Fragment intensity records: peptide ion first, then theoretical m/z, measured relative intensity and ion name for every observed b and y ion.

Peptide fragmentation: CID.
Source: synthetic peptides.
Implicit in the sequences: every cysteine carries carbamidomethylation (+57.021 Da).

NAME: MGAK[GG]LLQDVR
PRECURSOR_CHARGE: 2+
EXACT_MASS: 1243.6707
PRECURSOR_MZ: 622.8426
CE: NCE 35
Ion m/z  Abund  Ion
175.119  2  y1
189.069  1  b2
260.106  5  b3
274.187  100  y2
372.224  2  y6^2+
389.214  28  y3
428.739  1  b7^2+
486.253  2  b8^2+
493.293  28  y7^2+
502.244  35  b4
517.273  51  y4
528.812  30  y8^2+
535.787  3  b9^2+
557.322  25  y9^2+
615.328  37  b5
630.357  45  y5
728.412  43  b6
743.441  64  y6
856.471  24  b7
971.498  82  b8
985.579  8  y7
1056.616  2  y8
1070.566  17  b9
1113.637  3  y9
$$$$

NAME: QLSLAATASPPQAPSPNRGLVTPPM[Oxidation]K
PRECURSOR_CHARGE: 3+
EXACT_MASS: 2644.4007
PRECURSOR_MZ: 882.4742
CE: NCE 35
Ion m/z  Abund  Ion
488.254  5  y4
513.303  3  b5
584.340  2  b6
589.301  3  y5
613.340  2  y11^2+
685.388  3  b7
705.382  5  y13^2+
740.901  4  y14^2+
756.425  7  b8
801.454  3  y7
804.930  2  y15^2+
843.457  13  b9
853.456  4  y16^2+
858.475  2  y8
894.474  1  b18^2+
901.983  100  y17^2+
922.984  1  b19^2+
945.499  91  y18^2+
981.017  48  y19^2+
1014.576  1  y9
1029.061  2  b21^2+
1031.541  51  y20^2+
1067.060  49  y21^2+
1079.584  4  b22^2+
1102.578  25  y22^2+
1159.120  4  y23^2+
1165.621  2  b12
1202.636  20  y24^2+
1225.672  1  y11
1236.658  1  b13
1250.155  2  b25^2+
$$$$

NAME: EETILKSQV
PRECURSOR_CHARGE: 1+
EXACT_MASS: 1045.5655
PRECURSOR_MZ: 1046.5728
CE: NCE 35
Ion m/z  Abund  Ion
360.140  6  b3
461.272  48  y4
473.224  23  b4
574.356  54  y5
586.308  39  b5
687.440  7  y6
714.403  15  b6
788.488  21  y7
801.435  83  b7
917.530  10  y8
929.494  100  b8
$$$$

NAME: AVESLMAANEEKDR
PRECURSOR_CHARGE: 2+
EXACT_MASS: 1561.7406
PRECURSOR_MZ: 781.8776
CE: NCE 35
Ion m/z  Abund  Ion
290.146  4  y2
300.155  2  b3
387.187  4  b4
418.241  13  y3
431.207  1  y7^2+
466.725  2  y8^2+
500.271  8  b5
532.245  11  y9^2+
547.283  14  y4
588.788  9  y10^2+
631.312  7  b6
632.304  44  y11^2+
676.326  12  y5
696.825  56  y12^2+
702.349  8  b7
746.359  10  y13^2+
773.386  30  b8
790.369  26  y6
861.406  76  y7
887.429  2  b9
932.443  100  y8
1016.472  5  b10
1063.484  99  y9
1145.514  3  b11
1176.568  14  y10
1263.600  12  y11
1388.636  17  b13
1392.642  8  y12
$$$$

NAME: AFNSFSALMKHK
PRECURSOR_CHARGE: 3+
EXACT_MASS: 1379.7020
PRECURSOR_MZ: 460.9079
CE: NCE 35
Ion m/z  Abund  Ion
219.113  20  b2
284.172  1  y2
333.156  2  b3
407.734  2  y7^2+
420.188  2  b4
481.268  5  y8^2+
524.784  23  y9^2+
581.805  100  y10^2+
617.805  1  b11^2+
655.340  12  y11^2+
656.391  2  y5
$$$$

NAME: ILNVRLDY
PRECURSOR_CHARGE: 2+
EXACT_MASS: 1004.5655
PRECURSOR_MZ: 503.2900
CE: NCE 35
Ion m/z  Abund  Ion
182.081  17  y1
227.175  28  b2
297.108  5  y2
341.218  7  b3
390.206  5  y6^2+
410.192  4  y3
412.753  24  b7^2+
440.287  5  b4
446.748  5  y7^2+
566.293  14  y4
596.388  6  b5
665.362  12  y5
709.472  8  b6
779.405  100  y6
824.499  25  b7
892.489  8  y7
$$$$

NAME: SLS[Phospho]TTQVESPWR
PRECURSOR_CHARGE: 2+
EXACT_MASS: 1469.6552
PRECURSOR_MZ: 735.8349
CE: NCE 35
Ion m/z  Abund  Ion
361.198  3  y2
368.122  4  b3
387.201  3  y6^2+
451.230  3  y7^2+
458.251  67  y3
469.169  3  b4
501.754  5  y8^2+
545.283  100  y4
552.278  12  y9^2+
570.217  7  b5
635.777  8  y10^2+
674.326  92  y5
692.319  8  y11^2+
698.276  21  b6
773.394  70  y6
797.344  12  b7
901.453  24  y7
926.387  16  b8
1002.500  19  y8
1013.419  8  b9
1103.548  7  y9
1270.546  8  y10
1296.551  4  b11
$$$$

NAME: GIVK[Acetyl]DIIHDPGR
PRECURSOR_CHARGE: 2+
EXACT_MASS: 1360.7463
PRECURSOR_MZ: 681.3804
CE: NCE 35
Ion m/z  Abund  Ion
270.181  1  b3
329.193  77  y3
440.287  2  b4
444.220  7  y4
546.793  5  y9^2+
555.314  3  b5
581.279  15  y5
596.328  11  y10^2+
652.870  2  y11^2+
668.398  7  b6
694.363  8  y6
781.482  6  b7
807.447  8  y7
918.541  14  b8
922.474  11  y8
1033.568  100  b9
1092.580  4  y9
1191.648  1  y10
$$$$

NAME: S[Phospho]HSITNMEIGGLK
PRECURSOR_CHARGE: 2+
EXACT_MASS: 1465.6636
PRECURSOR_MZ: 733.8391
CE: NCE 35
Ion m/z  Abund  Ion
260.197  3  y2
305.065  21  b2
317.218  6  y3
374.240  27  y4
392.097  7  b3
426.160  3  b7^2+
481.752  10  y9^2+
487.324  51  y5
490.681  6  b8^2+
505.181  12  b4
538.294  2  y10^2+
547.223  3  b9^2+
575.734  19  b10^2+
581.810  3  y11^2+
604.244  7  b11^2+
606.228  5  b5
616.366  17  y6
650.340  12  y12^2+
660.786  7  b12^2+
720.271  4  b6
747.407  16  y7
851.312  6  b7
861.450  22  y8
962.498  100  y9
980.354  11  b8
1075.582  39  y10
1093.438  11  b9
1150.460  4  b10
1162.614  48  y11
1207.481  5  b11
1299.673  1  y12
1320.565  4  b12
$$$$

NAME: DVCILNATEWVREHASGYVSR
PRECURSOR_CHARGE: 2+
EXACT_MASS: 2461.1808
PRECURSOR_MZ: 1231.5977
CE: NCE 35
Ion m/z  Abund  Ion
375.133  1  b3
488.217  2  b4
581.304  3  y5
601.301  2  b5
668.336  3  y6
715.344  2  b6
723.865  12  y12^2+
739.373  5  y7
786.381  2  b7
838.911  2  y14^2+
874.429  5  y15^2+
876.432  20  y8
887.429  1  b8
897.933  1  b15^2+
931.451  2  y16^2+
969.960  1  b17^2+
987.993  6  y17^2+
1005.475  9  y9
1044.535  4  y18^2+
1051.492  3  b18^2+
1101.026  5  b19^2+
1124.550  5  y19^2+
1144.542  6  b20^2+
1161.576  1  y10
1174.084  100  y20^2+
1202.551  1  b10
1446.724  5  y12
1457.721  4  b12
1586.763  9  b13
1723.822  3  b14
1794.859  2  b15
$$$$

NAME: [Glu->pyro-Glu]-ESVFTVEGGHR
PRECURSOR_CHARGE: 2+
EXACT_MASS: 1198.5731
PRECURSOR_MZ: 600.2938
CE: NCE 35
Ion m/z  Abund  Ion
175.119  2  y1
298.140  4  b3
312.178  5  y2
327.670  1  y6^2+
369.199  9  y3
378.193  8  y7^2+
426.221  58  y4
445.208  15  b4
451.728  34  y8^2+
501.262  7  y9^2+
544.778  1  y10^2+
546.256  23  b5
555.263  100  y5
645.324  4  b6
654.332  59  y6
755.379  65  y7
774.367  3  b7
902.448  7  y8
1025.469  8  b10
$$$$

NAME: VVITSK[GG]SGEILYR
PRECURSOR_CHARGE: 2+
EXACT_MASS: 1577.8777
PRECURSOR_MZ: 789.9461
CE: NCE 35
Ion m/z  Abund  Ion
312.228  11  b3
338.182  28  y2
371.727  5  b6^2+
375.711  2  y6^2+
413.276  14  b4
415.243  22  b7^2+
419.227  2  y7^2+
443.753  4  b8^2+
451.266  43  y3
500.308  5  b5
508.275  2  b9^2+
540.296  11  y8^2+
564.350  32  y4
583.812  15  y9^2+
634.336  66  y10^2+
690.878  100  y11^2+
693.393  12  y5
702.890  11  b12^2+
740.412  23  y12^2+
742.446  18  b6
750.414  56  y6
829.478  16  b7
837.446  86  y7
886.499  4  b8
1015.542  12  b9
1079.584  34  y8
1128.626  27  b10
1166.616  44  y9
1241.710  21  b11
1267.664  46  y10
1380.748  13  y11
1404.773  22  b12
$$$$

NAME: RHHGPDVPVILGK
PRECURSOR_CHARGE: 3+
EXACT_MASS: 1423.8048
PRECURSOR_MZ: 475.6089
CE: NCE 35
Ion m/z  Abund  Ion
147.113  2  y1
204.134  10  y2
216.117  4  b3^2+
244.627  10  b4^2+
293.154  2  b5^2+
294.167  29  b2
313.715  25  y6^2+
317.218  11  y3
350.667  98  b6^2+
400.202  52  b7^2+
430.302  8  y4
431.226  46  b3
448.728  8  b8^2+
469.289  50  y9^2+
488.248  22  b4
498.262  39  b9^2+
529.371  7  y5
554.804  34  b10^2+
566.330  48  y11^2+
611.346  13  b11^2+
626.424  100  y6
634.859  2  y12^2+
639.857  14  b12^2+
700.327  6  b6
725.492  30  y7
799.396  18  b7
840.519  7  y8
937.572  9  y9
994.593  7  y10
995.517  5  b9
$$$$